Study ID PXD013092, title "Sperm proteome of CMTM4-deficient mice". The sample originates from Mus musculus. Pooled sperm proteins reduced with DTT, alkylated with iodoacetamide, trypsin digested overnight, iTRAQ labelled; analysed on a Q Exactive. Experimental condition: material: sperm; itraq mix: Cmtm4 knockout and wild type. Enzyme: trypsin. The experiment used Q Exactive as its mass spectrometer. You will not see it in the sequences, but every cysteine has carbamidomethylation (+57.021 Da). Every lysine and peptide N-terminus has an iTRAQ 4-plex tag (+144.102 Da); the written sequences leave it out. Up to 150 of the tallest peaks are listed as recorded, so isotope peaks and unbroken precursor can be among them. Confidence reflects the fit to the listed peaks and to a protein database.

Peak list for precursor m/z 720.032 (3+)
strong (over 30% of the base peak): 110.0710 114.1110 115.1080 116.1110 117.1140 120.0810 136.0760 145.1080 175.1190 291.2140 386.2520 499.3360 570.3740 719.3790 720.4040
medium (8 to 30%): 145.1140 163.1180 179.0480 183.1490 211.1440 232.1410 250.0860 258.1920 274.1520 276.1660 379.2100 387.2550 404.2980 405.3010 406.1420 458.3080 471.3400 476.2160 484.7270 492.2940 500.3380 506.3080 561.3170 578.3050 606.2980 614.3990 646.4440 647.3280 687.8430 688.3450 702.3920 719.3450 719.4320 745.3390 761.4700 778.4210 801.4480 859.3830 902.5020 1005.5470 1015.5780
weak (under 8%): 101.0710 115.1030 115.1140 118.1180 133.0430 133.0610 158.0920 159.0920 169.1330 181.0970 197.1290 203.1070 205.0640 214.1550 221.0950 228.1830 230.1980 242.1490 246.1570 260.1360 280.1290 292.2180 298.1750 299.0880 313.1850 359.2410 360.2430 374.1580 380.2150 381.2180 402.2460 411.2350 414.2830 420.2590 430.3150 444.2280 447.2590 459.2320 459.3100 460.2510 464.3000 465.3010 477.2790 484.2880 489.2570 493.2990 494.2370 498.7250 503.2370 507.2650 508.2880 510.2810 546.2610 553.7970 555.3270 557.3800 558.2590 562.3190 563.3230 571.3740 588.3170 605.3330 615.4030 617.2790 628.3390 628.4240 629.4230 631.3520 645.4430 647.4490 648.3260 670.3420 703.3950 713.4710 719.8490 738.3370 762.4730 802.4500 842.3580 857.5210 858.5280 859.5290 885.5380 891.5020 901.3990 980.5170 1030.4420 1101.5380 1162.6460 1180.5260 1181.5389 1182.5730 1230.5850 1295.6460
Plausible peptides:
  DGWNQNHFITPVSTLER - very strong
Modifications: only the fixed ones
Calculated monoisotopic mass: 2157.0725 Da
Intensity explained: 36%
Bond coverage: 10 of 16
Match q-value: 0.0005
Order not shown by the fragments: G2-W3, P11-E16
Ion assignments: 175.1190 y(1), 801.4480 y(7), 902.5020 y(8), 1015.5780 y(9), 508.2880 y(9) 2+, 1162.6460 y(10), 260.1360 b(1), 503.2370 b(3), 617.2790 b(4), 745.3390 b(5), 859.3830 b(6), 498.7250 b(7) 2+, 158.0920 y(1)-NH3, 842.3580 b(6)-NH3, 232.1410 a(1), 298.1750 internal TPV, 101.0710 immonium Q, 110.0710 immonium H, 120.0810 immonium F, 159.0920 immonium W, 145.1080 whole tag, 114.1110 tag reporter, 115.1030 tag reporter, 115.1080 tag reporter, 115.1140 tag reporter, 116.1110 tag reporter, 117.1140 tag reporter, 118.1180 tag reporter M+1, 802.4500 y(7) M+1